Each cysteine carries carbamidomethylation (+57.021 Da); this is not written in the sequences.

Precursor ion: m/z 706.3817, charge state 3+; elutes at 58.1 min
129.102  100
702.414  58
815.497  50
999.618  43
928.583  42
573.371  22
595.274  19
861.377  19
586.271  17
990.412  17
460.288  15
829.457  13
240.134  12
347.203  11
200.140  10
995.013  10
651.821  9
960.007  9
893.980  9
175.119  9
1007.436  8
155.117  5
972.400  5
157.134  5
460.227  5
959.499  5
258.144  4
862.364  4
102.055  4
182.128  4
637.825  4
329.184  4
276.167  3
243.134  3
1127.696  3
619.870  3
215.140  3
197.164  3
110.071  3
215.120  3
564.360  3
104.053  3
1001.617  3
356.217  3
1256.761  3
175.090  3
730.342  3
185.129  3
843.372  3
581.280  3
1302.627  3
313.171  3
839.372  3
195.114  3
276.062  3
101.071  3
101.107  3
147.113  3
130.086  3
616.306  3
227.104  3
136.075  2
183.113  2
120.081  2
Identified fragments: 175.119 [y1 +R]; 276.167 [y2 +T]; 347.203 [y3 +A]; 460.288 [y4 +L]; 573.371 [y5 +I]; 702.414 [y6 +E]; 815.497 [y7 +I]; 928.583 [y8 +L]; 999.618 [y9 +A]; 564.360 [y10²⁺ +K]; 1256.761 [y11 +E]; 829.457 [y16²⁺]; 893.980 [y17²⁺ +E]; 959.499 [y18²⁺ +M]; 995.013 [y19²⁺ +A]; 200.140 [b2 +KA]; 460.227 [b4 +ME]; 861.377 [b9]; 990.412 [b10 +E]; 595.274 [b12²⁺ +KA]; 1302.627 [b13 +L]; 651.821 [b13²⁺]; 619.870 [y11-H2O²⁺]; 182.128 [b2-H2O]; 183.113 [b2-NH3]; 313.171 [b3-H2O]; 843.372 [b9-H2O]; 972.400 [b10-H2O]; 586.271 [b12-H2O²⁺]; 101.107 [a1]; 157.134 [int AL-CO]; 185.129 [int AL]; 215.140 [int IE-CO]; 240.134 [int EK-H2O]; 243.134 [int IE]; 258.144 [int EK]; 329.184 [int EKA]; 356.217 [int LIE]; 102.055 [immonium E]; 104.053 [immonium M]; 960.007 [y18²⁺ M+1]
Proposed sequence: KAMEGAGTDEKALIEILATR (near certain)
Monoisotopic mass: 2116.1198 Da; Share of listed intensity explained: 73%; Backbone bonds with an ion: 15 of 19; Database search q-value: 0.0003; Protein match: Annexin A6 (ANXA6, P08133); Location: 446-465; Species: Homo sapiens; Measured neutral mass: 2116.123 Da; Order not fixed by the main ion series: G5-D9

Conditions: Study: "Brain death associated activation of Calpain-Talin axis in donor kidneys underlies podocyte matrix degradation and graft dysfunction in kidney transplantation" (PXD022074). The sample was taken from Homo sapiens. Sample details: run type: fraction series; material: kidney cortex biopsy, pooled; fraction: gel slice 10. The proteins were cleaved with trypsin. Acquired on Q Exactive HF.